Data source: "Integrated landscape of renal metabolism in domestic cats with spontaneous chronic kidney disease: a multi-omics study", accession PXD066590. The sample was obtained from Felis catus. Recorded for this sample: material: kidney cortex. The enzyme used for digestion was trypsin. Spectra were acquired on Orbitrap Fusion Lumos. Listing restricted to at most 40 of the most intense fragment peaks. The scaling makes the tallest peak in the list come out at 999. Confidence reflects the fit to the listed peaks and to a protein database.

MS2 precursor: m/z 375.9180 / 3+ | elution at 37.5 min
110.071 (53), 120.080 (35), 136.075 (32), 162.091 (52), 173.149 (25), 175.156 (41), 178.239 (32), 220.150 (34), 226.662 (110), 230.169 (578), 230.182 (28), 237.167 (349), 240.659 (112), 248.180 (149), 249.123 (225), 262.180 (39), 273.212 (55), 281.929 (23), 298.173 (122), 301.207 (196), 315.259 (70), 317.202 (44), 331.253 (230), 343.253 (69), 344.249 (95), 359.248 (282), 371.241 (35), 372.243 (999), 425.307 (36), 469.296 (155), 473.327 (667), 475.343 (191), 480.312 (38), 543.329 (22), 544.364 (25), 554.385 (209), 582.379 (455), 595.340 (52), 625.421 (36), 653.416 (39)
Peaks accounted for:
- y2, 473.327
- y2²⁺, 237.167
- y3, 544.364
- b1, 301.207
- b2, 372.243
- b3, 469.296
- b4, 582.379
- b5, 653.416
- y1-NH3, 359.248
- a1, 273.212
- a2, 344.249
- a4, 554.385
- a5, 625.421
- cleaved tag, 230.169
Peptide call: (tmt)-AAPLAPK(tmt)
Confidence in the match: confident
Not ruled out: none
Elemental formula: C47[13C]8H94N10[15N]2O12 | Monoisotopic mass: 1124.7323 Da | Mass error: -0.1 ppm | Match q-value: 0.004 | Species: Felis catus | Residues whose order the peaks leave open: P6-K7